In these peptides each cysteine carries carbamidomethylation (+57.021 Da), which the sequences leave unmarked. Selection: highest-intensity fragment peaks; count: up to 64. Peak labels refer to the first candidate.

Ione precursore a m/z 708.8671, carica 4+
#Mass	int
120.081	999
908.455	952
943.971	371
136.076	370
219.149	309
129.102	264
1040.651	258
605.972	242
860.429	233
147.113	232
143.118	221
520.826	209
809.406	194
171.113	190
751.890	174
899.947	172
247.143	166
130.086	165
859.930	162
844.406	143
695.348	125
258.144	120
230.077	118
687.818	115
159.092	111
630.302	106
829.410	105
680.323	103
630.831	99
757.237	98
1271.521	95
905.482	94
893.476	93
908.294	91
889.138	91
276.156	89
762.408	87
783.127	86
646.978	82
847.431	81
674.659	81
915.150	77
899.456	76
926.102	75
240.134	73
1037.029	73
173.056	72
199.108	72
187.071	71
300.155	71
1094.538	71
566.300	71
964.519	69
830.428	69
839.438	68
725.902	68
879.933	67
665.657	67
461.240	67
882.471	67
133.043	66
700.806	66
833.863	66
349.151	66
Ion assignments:
147.113 → y1+ +K
566.300 → y10++
630.831 → y11++ +E
695.348 → y12++ +E
751.890 → y13++ +I
809.406 → y14++ +D
859.930 → y15++ +T
908.455 → y16++ +P
605.972 → y16+++
943.971 → y17++ +A
1037.029 → y19++ +SV
1094.538 → y20++ +D
247.143 → b2+ +FV
461.240 → b4+ +VD
129.102 → y1-H2O+
130.086 → y1-NH3+
899.456 → y16-H2O++
899.947 → y16-NH3++
829.410 → b8-H2O+
219.149 → a2+
143.118 → internal-VA-CO
171.113 → internal-VA
187.071 → internal-AD
199.108 → internal-PT
240.134 → internal-SVA-H2O
258.144 → internal-SVA
300.155 → internal-DLA
120.081 → imm F
860.429 → y15++ 13C
Possible sequences: {"FVVDLADSVAPTDIEEGMRVGVDRNK": "good, 90%"}
Modified residues: none
Elemental formula: C121H198N34O42S
Error: +9.5 ppm
Matched intensity: 63%
Backbone bonds with an ion: 13 of 25
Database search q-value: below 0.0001

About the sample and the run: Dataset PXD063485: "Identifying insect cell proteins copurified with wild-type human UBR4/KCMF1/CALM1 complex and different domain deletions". Origin (species): Trichoplusia ni. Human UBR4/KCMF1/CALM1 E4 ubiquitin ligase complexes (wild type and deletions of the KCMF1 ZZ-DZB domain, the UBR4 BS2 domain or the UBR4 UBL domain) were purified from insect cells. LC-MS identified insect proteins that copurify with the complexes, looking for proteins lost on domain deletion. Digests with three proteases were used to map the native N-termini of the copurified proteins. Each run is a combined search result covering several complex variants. Sample details: strain: High Five cells; material: purified recombinant human UBR4/KCMF1/CALM1 complex with copurified insect proteins; extract: HisTrap affinity and size-exclusion purification. Protease for the digest: trypsin. The mass spectrometer used was Orbitrap Exploris 480, with HCD as the fragmentation method.